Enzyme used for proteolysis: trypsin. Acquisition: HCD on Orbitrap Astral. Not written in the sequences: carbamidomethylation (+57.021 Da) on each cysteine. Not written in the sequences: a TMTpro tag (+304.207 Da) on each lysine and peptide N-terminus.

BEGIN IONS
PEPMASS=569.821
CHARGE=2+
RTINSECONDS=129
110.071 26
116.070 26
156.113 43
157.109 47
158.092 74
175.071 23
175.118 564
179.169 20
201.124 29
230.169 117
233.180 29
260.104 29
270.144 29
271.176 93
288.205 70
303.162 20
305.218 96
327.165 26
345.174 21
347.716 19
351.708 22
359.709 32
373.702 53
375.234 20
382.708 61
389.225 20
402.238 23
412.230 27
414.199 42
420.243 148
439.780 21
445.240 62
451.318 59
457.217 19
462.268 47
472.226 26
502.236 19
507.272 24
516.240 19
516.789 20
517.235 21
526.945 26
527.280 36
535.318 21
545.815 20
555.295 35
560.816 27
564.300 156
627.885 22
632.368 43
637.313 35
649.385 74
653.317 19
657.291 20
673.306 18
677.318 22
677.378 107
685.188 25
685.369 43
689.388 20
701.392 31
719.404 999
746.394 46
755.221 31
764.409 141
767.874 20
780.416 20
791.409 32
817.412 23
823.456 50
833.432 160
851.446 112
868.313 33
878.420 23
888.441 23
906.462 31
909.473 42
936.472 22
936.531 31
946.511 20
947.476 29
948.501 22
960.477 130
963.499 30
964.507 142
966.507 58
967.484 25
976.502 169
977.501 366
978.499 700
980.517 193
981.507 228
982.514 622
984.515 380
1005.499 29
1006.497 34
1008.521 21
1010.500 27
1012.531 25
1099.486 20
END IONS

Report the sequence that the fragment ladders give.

The precursor sits at m/z 569.821 with charge 2+, so the neutral mass is 1137.627 Da.

y-ion series, C-terminus onward, starting at 19.018 (water plus a proton):
y1 175.118: +156.100 = R
y2 288.205: +113.087 = L/I
y3 375.234: +87.029 = S
y4 462.268: +87.034 = S
y6 632.368: +170.100 = maybe A + V, or G + L/I; order not shown
y7 719.404: +87.036 = S
Gap from the last y ion to MH+: 419.23 = D with the terminal +304.21

From the N-terminus, the b series, with one proton (1.007) as its origin:
b1 420.243: +419.236 = D with the terminal +304.21
b2 507.272: +87.029 = S
b3 564.300: +57.028 = G
b4 677.378: +113.078 = L/I
b5 764.409: +87.031 = S
b6 851.446: +87.037 = S
MH+ less water exceeds the last b ion by 269.18, corresponding to maybe L/I + R; order not shown

For the matched peptide, DSGISSIR, the calculated mass is 1137.631 Da. The masses do not tell L from I, so that choice is not read from the ladders.

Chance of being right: 0.99
Annotation: 157.109 (y1-H2O); 158.092 (y1-NH3); 175.118 (y1); 271.176 (y2-NH3); 288.205 (y2); 345.174 (internal-SGIS); 375.234 (y3); 420.243 (b1); 445.240 (y4-NH3); 462.268 (y4); 507.272 (b2); 560.816 (parent-H2O++); 564.300 (b3); 632.368 (y6); 649.385 (a4); 677.378 (b4); 701.392 (y7-H2O); 719.404 (y7); 746.394 (b5-H2O); 764.409 (b5); 833.432 (b6-H2O); 851.446 (b6); 946.511 (b7-H2O)